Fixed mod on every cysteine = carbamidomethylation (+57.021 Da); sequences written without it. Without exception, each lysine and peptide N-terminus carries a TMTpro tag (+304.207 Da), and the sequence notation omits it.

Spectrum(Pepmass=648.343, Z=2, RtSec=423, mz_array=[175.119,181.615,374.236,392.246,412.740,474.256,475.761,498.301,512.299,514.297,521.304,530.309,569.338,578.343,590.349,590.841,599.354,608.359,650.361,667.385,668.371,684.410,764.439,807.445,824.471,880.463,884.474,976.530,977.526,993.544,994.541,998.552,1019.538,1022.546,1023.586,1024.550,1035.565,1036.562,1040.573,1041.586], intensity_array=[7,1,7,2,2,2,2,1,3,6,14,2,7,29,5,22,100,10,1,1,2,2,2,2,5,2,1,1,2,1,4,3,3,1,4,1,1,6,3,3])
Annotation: 599.354 -> precursor-H3PO4++; 175.119 -> y1; 514.297 -> y4; 824.471 -> y7; 1023.586 -> b7-H3PO4; 512.299 -> b7-H3PO4++; 412.740 -> y7++; 684.410 -> b4-H3PO4; 807.445 -> y7-NH3; 650.361 -> PGRPLE internal
Top hit: S(+79.97)PGRPLER
Probability: 0.90
Theoretical neutral mass: 1294.6719 Da | Share of listed intensity explained: 48% | Cleavages seen: 3 of 7 | Protein match: Citron Rho-interacting kinase (CIT, O14578) | Protein positions: 1971-1978 | Measured neutral mass: 1294.671 Da

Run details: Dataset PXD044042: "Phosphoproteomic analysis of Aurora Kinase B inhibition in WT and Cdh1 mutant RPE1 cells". The sample comes from Homo sapiens. Conditions of this sample: strain: RPE1; material: cells; tmt mix: wild type and Cdh1 mutant, barasertib and untreated. Peptides were generated by digestion with trypsin. How were the spectra acquired? On Orbitrap Eclipse, using HCD.